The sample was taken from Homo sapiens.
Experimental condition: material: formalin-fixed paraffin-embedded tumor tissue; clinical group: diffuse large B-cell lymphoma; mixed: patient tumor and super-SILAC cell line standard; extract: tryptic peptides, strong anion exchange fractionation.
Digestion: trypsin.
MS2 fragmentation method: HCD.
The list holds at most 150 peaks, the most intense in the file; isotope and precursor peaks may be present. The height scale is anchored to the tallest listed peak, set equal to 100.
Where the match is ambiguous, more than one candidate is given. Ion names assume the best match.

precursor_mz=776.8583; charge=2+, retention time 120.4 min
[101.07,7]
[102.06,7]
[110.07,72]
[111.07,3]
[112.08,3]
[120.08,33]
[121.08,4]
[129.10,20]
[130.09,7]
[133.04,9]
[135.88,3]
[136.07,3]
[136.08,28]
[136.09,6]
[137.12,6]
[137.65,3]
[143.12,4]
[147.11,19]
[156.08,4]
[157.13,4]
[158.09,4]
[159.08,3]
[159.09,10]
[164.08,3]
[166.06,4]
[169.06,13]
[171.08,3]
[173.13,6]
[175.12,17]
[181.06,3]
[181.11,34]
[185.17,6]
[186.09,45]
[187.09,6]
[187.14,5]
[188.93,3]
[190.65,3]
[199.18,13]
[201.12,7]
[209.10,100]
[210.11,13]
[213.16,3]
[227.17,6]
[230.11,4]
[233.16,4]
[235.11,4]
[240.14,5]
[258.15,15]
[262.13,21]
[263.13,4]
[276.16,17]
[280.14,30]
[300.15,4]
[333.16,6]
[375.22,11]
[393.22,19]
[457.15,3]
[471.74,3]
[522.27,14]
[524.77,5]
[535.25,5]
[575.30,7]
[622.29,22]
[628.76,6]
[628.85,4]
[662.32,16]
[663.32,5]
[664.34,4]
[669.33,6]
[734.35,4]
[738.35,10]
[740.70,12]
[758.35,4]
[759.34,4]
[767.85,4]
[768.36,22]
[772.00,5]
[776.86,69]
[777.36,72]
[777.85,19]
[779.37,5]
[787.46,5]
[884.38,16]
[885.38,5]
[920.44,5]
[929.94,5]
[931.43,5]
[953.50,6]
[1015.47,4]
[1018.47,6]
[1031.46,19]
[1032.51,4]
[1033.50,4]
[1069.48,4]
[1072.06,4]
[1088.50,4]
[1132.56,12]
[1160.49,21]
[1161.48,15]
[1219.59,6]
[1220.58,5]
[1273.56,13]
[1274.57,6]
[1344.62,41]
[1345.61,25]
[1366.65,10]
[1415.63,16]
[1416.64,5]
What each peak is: 147.11 [y(1) +K]; 276.16 [y(2) +E]; 375.22 [y(3) +V]; 535.25 [y(4) +C[Carbamidomethyl]]; 622.29 [y(5) +S]; 884.38 [y(7) +FD]; 1031.46 [y(8) +F]; 1160.49 [y(9) +E]; 1273.56 [y(10) +L]; 1344.62 [y(11) +A]; 1415.63 [y(12) +A]; 209.10 [b(2) +HA]; 280.14 [b(3) +A]; 393.22 [b(4) +L]; 522.27 [b(5) +E]; 669.33 [b(6) +F]; 931.43 [b(8) +FD]; 1018.47 [b(9) +S]; 129.10 [y(1)-H2O]; 130.09 [y(1)-NH3]; 258.15 [y(2)-H2O]; 262.13 [b(3)-H2O]; 181.11 [a(2)]; 767.85 [precursor-H2O^2]; 768.36 [precursor-NH3^2]; 776.86 [precursor^2]; 102.06 [imm. E]; 110.07 [imm. H]; 120.08 [imm. F]; 133.04 [imm. C(cam)]; 111.07 [imm. H 13C]; 121.08 [imm. F 13C]; 210.11 [b(2) 13C]; 263.13 [b(3)-H2O 13C]; 777.36 [precursor^2 13C]; 777.85 [precursor^2 13C2]; 885.38 [y(7) 13C]; 1161.48 [y(9) 13C]; 1274.57 [y(10) 13C]; 1416.64 [y(12) 13C]
Best hit: HAALEFFDSC[Carbamidomethyl]VEK, probability 0.99
Precursor mass error: -0.5 ppm | Bond coverage: 11 of 12 | Protein: DENN domain-containing protein 4B (DENND4B, O75064) | Residues: 643-655 | Organism: Homo sapiens